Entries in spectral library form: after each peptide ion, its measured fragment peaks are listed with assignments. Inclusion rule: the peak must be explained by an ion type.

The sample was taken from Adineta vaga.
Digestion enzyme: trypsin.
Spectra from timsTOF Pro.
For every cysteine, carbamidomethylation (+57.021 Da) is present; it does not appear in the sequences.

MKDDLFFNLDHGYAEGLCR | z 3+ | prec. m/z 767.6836
490.197=265 b4
531.746=111 y9++
532.243=127 y9++ isotope
603.281=254 b5
634.297=179 y5
705.345=137 y6
724.010=182 y18+++
761.683=145 p-H2O+++
776.358=279 y13++
849.891=294 y14++
906.438=191 y15++
906.936=313 y15++ isotope
925.421=340 y8
963.945=80 y16++
1021.458=999 y17++
1085.502=107 y18++
Probability correct: 99%

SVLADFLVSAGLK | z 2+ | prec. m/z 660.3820
300.156=160 internal LAD
300.192=167 b3
315.164=63 internal VSAG
317.219=103 y3
334.141=63 internal ADF
371.226=53 b4
388.257=220 y4
447.225=159 internal LADF
468.248=56 b5-H2O
475.289=733 y5
486.257=96 b5
574.357=667 y6
605.330=43 a6
615.317=57 b6-H2O
633.322=140 b6
687.442=678 y7
834.509=515 y8
931.528=41 y9-H2O
949.534=999 y9
1020.574=958 y10
1133.653=429 y11
Probability correct: 99%

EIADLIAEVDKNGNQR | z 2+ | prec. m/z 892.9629
296.161=94 b3-H2O
300.158=75 internal IAD
314.172=67 b3
411.186=110 b4-H2O
413.240=105 internal IADL
429.199=688 b4
514.286=178 a5
524.276=140 b5-H2O
542.283=844 b5
565.782=229 y10++
588.287=335 y5
613.320=158 y11-H2O++
627.374=131 a6
655.372=496 b6
678.870=377 y12++
716.380=455 y6
726.401=280 b7
771.899=287 y14++
772.398=479 y14++ isotope
831.406=444 y7
883.957=806 p-H2O++
930.474=585 y8
1059.523=528 y9
1112.547=99 y10-H2O
1113.527=66 y10-NH3
1130.553=999 y10
1226.625=72 y11-NH3
1243.639=321 y11
1244.641=373 y11 isotope
Probability correct: 99%

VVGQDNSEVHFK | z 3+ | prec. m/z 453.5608
294.181=436 y2
431.241=430 y3
513.247=113 internal EVHF
530.309=396 y4
543.256=173 y9-H2O++
543.750=187 y9-NH3++
544.253=217 y9-NH3++ isotope
572.256=151 y10-NH3++
580.769=142 y10++
581.276=179 y10++ isotope
630.306=94 y11++
641.339=134 y5-H2O
659.349=504 y5
746.380=791 y6
843.397=191 y7-NH3
860.428=351 y7
957.451=159 y8-H2O
958.426=160 y8-NH3
975.453=999 y8
Probability correct: 99%